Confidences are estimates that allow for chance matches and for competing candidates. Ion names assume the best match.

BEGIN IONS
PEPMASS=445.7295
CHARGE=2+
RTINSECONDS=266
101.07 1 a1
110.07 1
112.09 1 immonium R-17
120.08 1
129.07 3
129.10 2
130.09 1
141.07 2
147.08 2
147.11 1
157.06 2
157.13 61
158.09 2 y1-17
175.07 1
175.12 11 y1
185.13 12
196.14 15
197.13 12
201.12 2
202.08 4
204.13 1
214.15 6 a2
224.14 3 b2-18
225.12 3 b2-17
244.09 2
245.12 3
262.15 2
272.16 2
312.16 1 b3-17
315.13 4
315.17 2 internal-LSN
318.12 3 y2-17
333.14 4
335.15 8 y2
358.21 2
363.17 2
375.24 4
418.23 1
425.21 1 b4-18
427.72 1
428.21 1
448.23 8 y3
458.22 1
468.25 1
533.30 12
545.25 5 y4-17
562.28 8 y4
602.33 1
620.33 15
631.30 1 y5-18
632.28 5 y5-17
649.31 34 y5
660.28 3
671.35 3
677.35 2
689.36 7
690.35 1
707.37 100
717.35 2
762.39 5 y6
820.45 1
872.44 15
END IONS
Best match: QLSNLC(+57.02)R (0.99)
Molecular formula: C35H63N13O12S
Theoretical neutral mass: 889.4440 Da
Mass error: +0.5 ppm
Share of listed intensity explained: 25%
Backbone bonds with an ion: 6 of 6
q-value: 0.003
Neutral mass: 889.444 Da
Residues the ladder does not order: none

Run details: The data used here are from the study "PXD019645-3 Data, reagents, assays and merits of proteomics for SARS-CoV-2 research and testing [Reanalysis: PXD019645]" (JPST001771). Sample conditions: material: cells. Protein digestion was performed with trypsin. Source instrument: Orbitrap Fusion Lumos.